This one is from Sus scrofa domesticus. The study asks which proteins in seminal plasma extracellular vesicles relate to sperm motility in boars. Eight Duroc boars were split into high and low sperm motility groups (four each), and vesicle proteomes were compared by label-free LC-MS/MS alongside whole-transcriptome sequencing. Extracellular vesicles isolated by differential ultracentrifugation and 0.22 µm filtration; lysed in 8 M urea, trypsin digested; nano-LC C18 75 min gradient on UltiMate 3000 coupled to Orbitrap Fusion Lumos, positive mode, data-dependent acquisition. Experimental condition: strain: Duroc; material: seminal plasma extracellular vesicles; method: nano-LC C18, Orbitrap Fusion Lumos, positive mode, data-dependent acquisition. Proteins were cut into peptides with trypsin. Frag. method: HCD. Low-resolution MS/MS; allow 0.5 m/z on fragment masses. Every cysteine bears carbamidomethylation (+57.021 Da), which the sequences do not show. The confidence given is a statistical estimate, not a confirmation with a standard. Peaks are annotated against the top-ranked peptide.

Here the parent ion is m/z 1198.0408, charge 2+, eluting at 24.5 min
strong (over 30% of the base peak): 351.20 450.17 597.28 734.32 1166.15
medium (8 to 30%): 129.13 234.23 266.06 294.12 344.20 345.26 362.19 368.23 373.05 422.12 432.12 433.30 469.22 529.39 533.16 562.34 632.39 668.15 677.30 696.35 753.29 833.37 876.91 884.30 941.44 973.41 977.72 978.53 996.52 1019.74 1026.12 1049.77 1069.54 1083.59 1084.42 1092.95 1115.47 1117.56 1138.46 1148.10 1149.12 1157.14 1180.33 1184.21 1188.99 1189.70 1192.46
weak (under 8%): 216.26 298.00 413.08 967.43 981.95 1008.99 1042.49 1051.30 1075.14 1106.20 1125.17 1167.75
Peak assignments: 234.23 (y(2) +SK), 362.19 (y(3) +Q), 433.30 (y(4) +A), 562.34 (y(5) +E), 677.30 (y(6) +D), 734.32 (y(7) +G), 833.37 (y(8) +V), 996.52 (y(9) +Y), 1083.59 (y(10) +S), 294.12 (b(2) +[+27.9949]-HQ), 351.20 (b(3) +G), 450.17 (b(4) +V), 597.28 (b(5) +M[+15.9949]), 696.35 (b(6) +V), 753.29 (b(7) +G), 884.30 (b(8) +M), 941.44 (b(9) +G), 1069.54 (b(10) +Q), 981.95 (b(18)++), 1125.17 (b(21)++ +AQS), 129.13 (y(1)-H2O), 216.26 (y(2)-H2O), 344.20 (y(3)-H2O), 1042.49 (y(20)-H2O++), 432.12 (b(4)-H2O), 266.06 (a(2)), 1188.99 (precursor-H2O++), 1084.42 (y(10) iso1)
Leading candidate: [+27.9949]-HQGVM[+15.9949]VGMGQKDSYVGDEAQSK
Estimated probability: 90%
Elemental formula: C98H155N29O37S2
Precursor mass error: +3.8 ppm
Matched intensity: 51%
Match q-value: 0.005
Residues whose order the peaks leave open: H1-Q2, K11-D12